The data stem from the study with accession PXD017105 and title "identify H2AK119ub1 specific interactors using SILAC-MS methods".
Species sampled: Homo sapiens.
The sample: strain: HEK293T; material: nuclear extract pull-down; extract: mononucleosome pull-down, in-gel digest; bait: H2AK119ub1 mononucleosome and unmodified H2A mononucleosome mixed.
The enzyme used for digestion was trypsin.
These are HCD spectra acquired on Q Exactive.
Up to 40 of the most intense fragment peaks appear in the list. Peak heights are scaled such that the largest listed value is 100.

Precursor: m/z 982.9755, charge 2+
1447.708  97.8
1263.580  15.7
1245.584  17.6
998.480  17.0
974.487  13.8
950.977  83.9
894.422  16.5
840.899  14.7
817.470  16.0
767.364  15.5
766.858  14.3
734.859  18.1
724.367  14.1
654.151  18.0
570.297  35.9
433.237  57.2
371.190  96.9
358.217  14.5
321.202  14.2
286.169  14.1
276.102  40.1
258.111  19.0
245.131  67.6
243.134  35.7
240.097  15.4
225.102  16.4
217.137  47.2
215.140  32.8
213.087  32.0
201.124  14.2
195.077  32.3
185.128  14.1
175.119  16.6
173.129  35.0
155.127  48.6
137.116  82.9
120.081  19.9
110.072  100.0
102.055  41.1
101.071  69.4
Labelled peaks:
  101.071 imm(Q)
  102.055 imm(E)
  110.072 imm(H)
  120.081 imm(F)
  137.116 y(1)-H2O
  155.127 y(1)
  185.128 AI internal
  215.140 a(2)
  243.134 b(2)
  276.102 QM(+15.99) internal
  286.169 y(2)
  321.202 PSK(+8.01) internal
  371.190 b(3)
  433.237 y(3)
  570.297 y(4)
  724.367 y(12)(2+)
  766.858 b(13)(2+)
  767.364 b(13)(2+) 13C
  950.977 precursor-CH4SO(2+)
  998.480 y(8)
  1447.708 y(12)
Rank 1: LEQM(+15.99)PSK(+8.01)EDAIEHFMK(+8.01) 99%
Elemental formula: C72[13C]12H133N17[15N]4O28S2
Calculated mass: 1963.9354 Da
Intensity explained: 68%
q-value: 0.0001
Protein match: Poly [ADP-ribose] polymerase 1 (PARP1, P09874)
Position in protein: 601-616
Species: Homo sapiens
Neutral mass: 1963.936 Da